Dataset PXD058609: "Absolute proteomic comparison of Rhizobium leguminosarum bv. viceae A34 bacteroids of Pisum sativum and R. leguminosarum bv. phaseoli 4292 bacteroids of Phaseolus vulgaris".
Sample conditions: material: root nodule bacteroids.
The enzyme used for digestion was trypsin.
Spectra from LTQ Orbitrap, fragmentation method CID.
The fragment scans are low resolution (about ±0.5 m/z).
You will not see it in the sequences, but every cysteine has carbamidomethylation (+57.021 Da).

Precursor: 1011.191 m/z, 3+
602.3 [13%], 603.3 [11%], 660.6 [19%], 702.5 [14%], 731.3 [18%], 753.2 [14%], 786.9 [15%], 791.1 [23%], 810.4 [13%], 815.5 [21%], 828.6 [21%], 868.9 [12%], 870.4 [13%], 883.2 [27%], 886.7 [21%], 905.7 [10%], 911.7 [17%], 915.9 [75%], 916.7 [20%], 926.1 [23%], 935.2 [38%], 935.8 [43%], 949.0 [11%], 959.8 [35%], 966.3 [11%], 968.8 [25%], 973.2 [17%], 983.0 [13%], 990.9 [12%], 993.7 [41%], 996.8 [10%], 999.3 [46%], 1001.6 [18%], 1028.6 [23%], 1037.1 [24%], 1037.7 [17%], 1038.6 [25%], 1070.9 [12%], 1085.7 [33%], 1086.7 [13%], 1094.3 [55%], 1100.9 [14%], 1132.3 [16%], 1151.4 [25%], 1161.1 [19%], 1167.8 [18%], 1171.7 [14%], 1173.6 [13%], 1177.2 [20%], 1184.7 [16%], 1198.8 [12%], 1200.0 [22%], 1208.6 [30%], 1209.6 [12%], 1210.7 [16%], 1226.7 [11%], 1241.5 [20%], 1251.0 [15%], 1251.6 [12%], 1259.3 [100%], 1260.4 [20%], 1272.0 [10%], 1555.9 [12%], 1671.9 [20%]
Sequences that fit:
1. EVASKTN[+0.9840]DIAGDGTTTATVLAQAIVREGNK - 55%
2. EVASKTNDIAGDGTTTATVLAQ[+0.9840]AIVREGNK - 5%
Measured neutral mass: 3030.551 Da
Fragment ions for the leading candidate: y6 = 702.5, y7 = 815.5, y8 = 886.7, y10 = 1085.7, y11 = 1198.8, y16 = 1671.9, y18(2+) = 915.9, y19(2+) = 973.2, y20(2+) = 1001.6, y21(2+) = 1037.1, y23(2+) = 1151.4, y24(2+) = 1208.6, y25(2+) = 1259.3, y27(3+) = 911.7, y28(3+) = 935.2, b9 = 959.8, b12-H2O = 1184.7, b7 or b15(2+) = 731.3, b27(3+) or y27-H2O(3+) = 905.7, y10 13C = 1086.7